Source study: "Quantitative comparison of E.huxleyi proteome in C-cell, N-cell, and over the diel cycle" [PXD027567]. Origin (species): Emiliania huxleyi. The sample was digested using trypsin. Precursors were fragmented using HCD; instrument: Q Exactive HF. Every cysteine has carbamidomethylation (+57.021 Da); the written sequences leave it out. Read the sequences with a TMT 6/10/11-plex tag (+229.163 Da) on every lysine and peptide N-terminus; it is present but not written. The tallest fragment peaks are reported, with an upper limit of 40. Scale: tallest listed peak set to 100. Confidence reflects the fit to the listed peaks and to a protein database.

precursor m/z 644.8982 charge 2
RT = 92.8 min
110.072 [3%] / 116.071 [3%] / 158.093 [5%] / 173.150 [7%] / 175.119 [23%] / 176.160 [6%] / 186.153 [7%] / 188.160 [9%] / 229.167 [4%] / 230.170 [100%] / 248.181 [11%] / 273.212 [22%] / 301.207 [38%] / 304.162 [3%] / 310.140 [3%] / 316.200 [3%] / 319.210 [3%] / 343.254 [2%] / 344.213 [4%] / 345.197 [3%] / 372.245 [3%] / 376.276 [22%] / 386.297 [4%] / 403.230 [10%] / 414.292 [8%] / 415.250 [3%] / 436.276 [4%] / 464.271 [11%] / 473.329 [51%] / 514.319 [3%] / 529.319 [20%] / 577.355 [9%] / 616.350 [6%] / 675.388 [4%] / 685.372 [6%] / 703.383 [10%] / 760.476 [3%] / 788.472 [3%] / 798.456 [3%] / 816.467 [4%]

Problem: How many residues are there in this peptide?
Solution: 8 amino acid residues.

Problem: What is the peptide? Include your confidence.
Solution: ALDSSIPK (firm, 99%)

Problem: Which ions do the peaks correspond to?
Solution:
* 230.170 = cleaved tag
* 273.212 = a(1)
* 301.207 = b(1)
* 376.276 = y(1)
* 386.297 = a(2)
* 414.292 = b(2)
* 473.329 = y(2)
* 529.319 = b(3)
* 616.350 = b(4)
* 675.388 = a(5)
* 685.372 = b(5)-H2O
* 703.383 = b(5)
* 760.476 = y(5)
* 788.472 = a(6)
* 798.456 = b(6)-H2O
* 816.467 = b(6)

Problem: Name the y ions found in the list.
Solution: y1, y2 and y5.

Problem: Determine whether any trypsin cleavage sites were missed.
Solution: No, none.

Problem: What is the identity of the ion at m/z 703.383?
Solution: m/z 703.383 is identified as b(5), representing the first 5 residues (ALDSS), charge 1+.